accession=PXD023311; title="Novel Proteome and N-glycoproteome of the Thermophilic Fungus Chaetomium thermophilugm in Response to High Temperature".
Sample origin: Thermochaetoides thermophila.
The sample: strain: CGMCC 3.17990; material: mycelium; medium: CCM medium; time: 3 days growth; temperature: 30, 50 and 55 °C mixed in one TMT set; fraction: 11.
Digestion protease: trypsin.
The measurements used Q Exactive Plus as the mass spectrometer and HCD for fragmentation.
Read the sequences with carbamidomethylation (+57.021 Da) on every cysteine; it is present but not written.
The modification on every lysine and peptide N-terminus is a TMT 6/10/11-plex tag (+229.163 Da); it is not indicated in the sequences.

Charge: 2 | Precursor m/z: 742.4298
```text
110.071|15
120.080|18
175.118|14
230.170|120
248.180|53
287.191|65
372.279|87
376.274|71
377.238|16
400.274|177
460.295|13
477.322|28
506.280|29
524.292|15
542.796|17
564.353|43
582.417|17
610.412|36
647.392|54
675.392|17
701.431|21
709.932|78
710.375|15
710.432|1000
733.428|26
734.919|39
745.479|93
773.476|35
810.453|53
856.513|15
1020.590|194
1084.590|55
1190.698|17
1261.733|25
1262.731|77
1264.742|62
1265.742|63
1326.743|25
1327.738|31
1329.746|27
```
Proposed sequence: GLPLYM(+15.99)STK - 99%
Modified residues: oxidation on M6 | Precursor error: -4.8 ppm | Explained intensity: 77% | Protein match: Isocitrate dehydrogenase [NADP] (CTHT_0046180, G0S9K2) | Residues: 272-280 | Taxon: Chaetomium thermophilum | Observed mass: 1482.845 Da | Order taken from the database: P3-L4
Peak annotations: 710.432: precursor-64^2 | 1020.590: y7-64 | 400.274: b2 | 230.170: whole tag | 745.479: a5 | 372.279: a2 | 376.274: y1 | 287.191: b1 | 1084.590: y7 | 647.392: y4-64 | 810.453: y5-64 | 564.353: y3 | 610.412: b4 | 773.476: b5 | 477.322: y2 | 733.428: precursor-18^2 | 542.796: y7^2 | 582.417: a4 | 856.513: b6-64 | 460.295: y2-17